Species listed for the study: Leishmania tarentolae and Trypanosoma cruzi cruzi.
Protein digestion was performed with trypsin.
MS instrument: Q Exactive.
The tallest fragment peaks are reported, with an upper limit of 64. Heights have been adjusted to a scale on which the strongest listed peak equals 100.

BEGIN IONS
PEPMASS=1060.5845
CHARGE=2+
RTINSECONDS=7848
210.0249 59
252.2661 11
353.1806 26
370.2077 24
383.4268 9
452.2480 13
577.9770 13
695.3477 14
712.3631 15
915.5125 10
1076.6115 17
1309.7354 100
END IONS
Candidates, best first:
#1 QLQVQDVPPISPAAESLLSK	weak
Measured neutral mass: 2119.154 Da
Identified fragments:
| m/z | ion |
|---|---|
| 1309.7354 | y13+ |
| 353.1806 | b3-NH3+ |
| 370.2077 | b3+ |
| 712.3631 | b6+ |
| 695.3477 | b6-NH3+ |
| 452.2480 | b4-NH3+ |
| 915.5125 | y9+ |